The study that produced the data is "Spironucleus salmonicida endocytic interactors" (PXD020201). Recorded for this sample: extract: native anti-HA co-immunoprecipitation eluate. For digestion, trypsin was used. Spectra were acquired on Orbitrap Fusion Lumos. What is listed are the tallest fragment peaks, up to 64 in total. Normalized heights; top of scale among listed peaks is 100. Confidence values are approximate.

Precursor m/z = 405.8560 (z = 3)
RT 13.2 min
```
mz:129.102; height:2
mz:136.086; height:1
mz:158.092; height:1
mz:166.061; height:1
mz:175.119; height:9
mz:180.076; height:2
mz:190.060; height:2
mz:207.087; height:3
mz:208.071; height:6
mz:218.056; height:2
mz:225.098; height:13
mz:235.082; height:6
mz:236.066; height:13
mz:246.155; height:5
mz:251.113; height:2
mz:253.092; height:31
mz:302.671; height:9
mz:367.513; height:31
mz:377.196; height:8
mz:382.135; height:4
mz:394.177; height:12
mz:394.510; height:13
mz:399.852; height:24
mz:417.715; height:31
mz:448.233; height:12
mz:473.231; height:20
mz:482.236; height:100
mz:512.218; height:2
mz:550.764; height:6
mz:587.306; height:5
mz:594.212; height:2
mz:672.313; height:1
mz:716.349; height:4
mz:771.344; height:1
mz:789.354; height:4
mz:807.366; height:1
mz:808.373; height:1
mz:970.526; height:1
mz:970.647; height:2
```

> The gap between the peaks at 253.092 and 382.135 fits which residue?
Gap 129.043: glutamate (E), residue mass 129.043.

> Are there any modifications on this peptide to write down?
No, there is none to report.

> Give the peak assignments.
158.092 is y1-NH3 | 175.119 is y1 | 225.098 is a2 | 235.082 is b2-H2O | 246.155 is y2 | 253.092 is b2 | 302.671 is y5++ | 367.513 is y9+++ | 377.196 is y3 | 382.135 is b3 | 399.852 is p-H2O+++ | 417.715 is y7++ | 448.233 is y4 | 473.231 is y8-H2O++ | 482.236 is y8++ | 512.218 is b9-H2O++ | 550.764 is y9++ | 587.306 is y5-NH3 | 594.212 is b5-H2O | 716.349 is y6-NH3

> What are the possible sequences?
{"DHETERAMAR": "99%"}